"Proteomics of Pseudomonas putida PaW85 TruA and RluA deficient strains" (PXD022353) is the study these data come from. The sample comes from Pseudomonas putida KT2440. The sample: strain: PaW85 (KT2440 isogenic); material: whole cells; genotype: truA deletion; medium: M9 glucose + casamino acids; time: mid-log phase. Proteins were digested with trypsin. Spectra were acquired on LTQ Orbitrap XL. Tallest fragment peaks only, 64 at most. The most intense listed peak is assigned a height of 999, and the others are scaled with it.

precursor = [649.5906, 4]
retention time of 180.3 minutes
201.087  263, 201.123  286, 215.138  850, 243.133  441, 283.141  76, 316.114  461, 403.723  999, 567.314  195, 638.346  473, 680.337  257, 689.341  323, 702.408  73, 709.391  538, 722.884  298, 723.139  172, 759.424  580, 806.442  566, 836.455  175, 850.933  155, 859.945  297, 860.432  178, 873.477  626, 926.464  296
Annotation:
| m/z | ion |
|---|---|
| 567.31 | y5+ |
| 638.35 | y6+ |
| 709.39 | y7+ |
| 806.44 | y8+ |
| 403.72 | y8++ |
| 243.13 | b2+ |
| 689.34 | b12++ |
| 859.95 | b15++ |
| 680.34 | b12-H2O++ |
| 850.93 | b15-H2O++ |
| 215.14 | a2+ |
| 201.09 | int. EA |
First choice: ELLLAAYHEHEAILDAPAASVSFK
ID confidence: strong, 90%
Lower-ranked matches: none in contention
Mods: none; Molecular formula: C119H183N29O36; Calculated monoisotopic mass: 2594.3381 Da; Share of listed intensity explained: 62%; Bond coverage: 7 of 23; Protein match: Membrane protein (PP_0707, Q88PZ1); Protein positions: 717-740; Observed mass: 2594.333 Da